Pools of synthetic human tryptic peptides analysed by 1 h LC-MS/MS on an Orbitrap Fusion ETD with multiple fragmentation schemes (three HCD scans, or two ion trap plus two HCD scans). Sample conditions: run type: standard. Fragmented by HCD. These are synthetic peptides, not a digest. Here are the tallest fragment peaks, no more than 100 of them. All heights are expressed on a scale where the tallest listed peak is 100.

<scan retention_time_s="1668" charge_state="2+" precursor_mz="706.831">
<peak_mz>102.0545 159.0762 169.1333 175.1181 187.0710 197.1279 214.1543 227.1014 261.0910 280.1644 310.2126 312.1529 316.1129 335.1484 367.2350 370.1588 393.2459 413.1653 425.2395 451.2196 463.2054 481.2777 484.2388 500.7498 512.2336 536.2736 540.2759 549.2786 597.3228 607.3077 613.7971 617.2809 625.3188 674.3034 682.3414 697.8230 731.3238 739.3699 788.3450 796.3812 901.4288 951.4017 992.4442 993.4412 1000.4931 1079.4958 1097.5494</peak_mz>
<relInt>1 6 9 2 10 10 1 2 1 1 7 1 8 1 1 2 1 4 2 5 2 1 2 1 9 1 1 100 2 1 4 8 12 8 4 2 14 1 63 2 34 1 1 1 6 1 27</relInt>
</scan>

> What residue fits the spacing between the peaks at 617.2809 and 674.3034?
Between the peaks lies a gap of 57.0225, matching glycine (G), for which the residue mass is 57.0215.

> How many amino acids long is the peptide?
15 amino acid residues.

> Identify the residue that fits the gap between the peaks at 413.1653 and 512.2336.
That is a gap of 99.0683, so it matches valine (V) (residue mass 99.0684).

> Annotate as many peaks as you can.
  102.0545 immonium E
  159.0762 a(2)
  169.1333 internal-PV-CO
  175.1181 y(1)
  187.0710 b(2)
  197.1279 internal-PV
  227.1014 internal-EP
  310.2126 internal-PVL
  316.1129 b(3)
  335.1484 y(2)
  367.2350 internal-PVLG
  413.1653 b(4)
  451.2196 y(10)++
  463.2054 y(4)
  481.2777 internal-PVLGGG
  484.2388 a(5)
  500.7498 y(11)++
  512.2336 b(5)
  549.2786 y(12)++
  597.3228 a(6)
  607.3077 b(6)-H2O
  613.7971 y(13)++
  617.2809 y(6)
  625.3188 b(6)
  674.3034 y(7)
  682.3414 b(7)
  697.8230 precursor-H2O++
  731.3238 y(8)
  788.3450 y(9)
  796.3812 b(9)
  901.4288 y(10)
  1000.4931 y(11)
  1097.5494 y(12)

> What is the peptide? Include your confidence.
DAEPVLGGGPGGAC(+57.02)R (99%)